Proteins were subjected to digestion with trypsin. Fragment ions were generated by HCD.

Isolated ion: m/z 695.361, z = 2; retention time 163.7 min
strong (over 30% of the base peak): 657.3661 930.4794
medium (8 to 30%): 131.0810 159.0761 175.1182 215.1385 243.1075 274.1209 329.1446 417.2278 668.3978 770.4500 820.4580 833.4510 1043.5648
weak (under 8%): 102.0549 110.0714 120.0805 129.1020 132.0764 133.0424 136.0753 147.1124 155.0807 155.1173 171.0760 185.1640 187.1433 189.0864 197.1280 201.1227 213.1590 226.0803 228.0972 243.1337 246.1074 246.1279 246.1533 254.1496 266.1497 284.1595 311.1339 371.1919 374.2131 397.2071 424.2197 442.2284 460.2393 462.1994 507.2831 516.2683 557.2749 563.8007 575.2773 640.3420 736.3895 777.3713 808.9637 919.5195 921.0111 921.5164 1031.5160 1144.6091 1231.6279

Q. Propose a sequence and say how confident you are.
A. SASTLC(+57.02)LPSVGAAR 99%

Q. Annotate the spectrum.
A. 175.1182 is y1 +R | 246.1533 is y2 +A | 374.2131 is y4 +GA | 657.3661 is y7 +PSV | 770.4500 is y8 +L | 930.4794 is y9 +C(+57.02) | 1043.5648 is y10 +L | 1144.6091 is y11 +T | 159.0761 is b2 +SA | 246.1074 is b3 +S | 460.2393 is b5 +TL | 640.3420 is y7-NH3 | 563.8007 is y11-H2O(2+) | 228.0972 is b3-H2O | 329.1446 is b4-H2O | 442.2284 is b5-H2O | 131.0810 is a2 | 171.0760 is internal-ST-H2O | 187.1433 is internal-TL-CO | 189.0864 is internal-ST | 197.1280 is internal-TL-H2O | 215.1385 is internal-TL | 246.1279 is internal-LC(+57.02)-CO | 266.1497 is internal-PSV-H2O | 274.1209 is internal-LC(+57.02) | 284.1595 is internal-PSV | 462.1994 is internal-STLC(+57.02) | 133.0424 is C(cam) immonium

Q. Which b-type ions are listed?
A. b2, b3 and b5.

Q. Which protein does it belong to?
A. Putative rhophilin-2-like protein RHPN2P1 (RHPN2P1, A8MT19), residues 549 to 562; number of other genes with the same peptide: 1.

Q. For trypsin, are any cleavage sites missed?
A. There are none.